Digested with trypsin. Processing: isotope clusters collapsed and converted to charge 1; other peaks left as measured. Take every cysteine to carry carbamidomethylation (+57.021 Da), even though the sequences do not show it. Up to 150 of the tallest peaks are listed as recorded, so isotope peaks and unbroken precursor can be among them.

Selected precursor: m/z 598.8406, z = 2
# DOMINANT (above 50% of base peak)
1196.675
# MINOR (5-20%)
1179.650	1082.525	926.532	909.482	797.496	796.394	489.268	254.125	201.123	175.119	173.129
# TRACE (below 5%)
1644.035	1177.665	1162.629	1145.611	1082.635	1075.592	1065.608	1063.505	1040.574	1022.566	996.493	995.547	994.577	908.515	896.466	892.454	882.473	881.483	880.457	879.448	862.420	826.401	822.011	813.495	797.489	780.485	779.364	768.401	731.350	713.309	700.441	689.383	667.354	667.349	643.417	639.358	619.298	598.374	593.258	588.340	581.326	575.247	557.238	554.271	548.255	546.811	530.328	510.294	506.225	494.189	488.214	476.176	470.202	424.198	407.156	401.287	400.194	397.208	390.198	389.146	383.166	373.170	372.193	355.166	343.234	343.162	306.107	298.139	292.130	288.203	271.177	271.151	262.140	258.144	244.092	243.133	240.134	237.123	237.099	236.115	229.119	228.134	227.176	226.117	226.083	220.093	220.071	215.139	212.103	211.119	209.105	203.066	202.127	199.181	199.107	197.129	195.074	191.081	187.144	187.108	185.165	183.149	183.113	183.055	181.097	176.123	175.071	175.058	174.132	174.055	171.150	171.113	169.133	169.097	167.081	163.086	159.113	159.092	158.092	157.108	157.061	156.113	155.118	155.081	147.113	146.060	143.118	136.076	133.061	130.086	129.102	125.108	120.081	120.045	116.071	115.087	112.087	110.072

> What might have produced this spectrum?
NREPGLELLR
Confidence: confident, 99%

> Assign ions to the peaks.
- immonium R-17, 112.087
- y1-18, 157.108
- y1-17, 158.092
- y1, 175.119
- y1 isotope, 176.123
- b2-17, 254.125
- b2, 271.151
- y2-17, 271.177
- y2, 288.203
- b3-17, 383.166
- internal-EPGL, 397.208
- b3, 400.194
- y3, 401.287
- internal-PGLEL, 510.294
- y4, 530.328
- b5, 554.271
- a6, 639.358
- y5, 643.417
- b6, 667.354
- y6, 700.441
- a7, 768.401
- b7-17, 779.364
- b7, 796.394
- y7, 797.489
- a8, 881.483
- b8-17, 892.454
- y8-18, 908.515
- b8, 909.482
- y8, 926.532
- b9, 1022.566
- y9-17, 1065.608
- y9, 1082.635
- p, 1196.675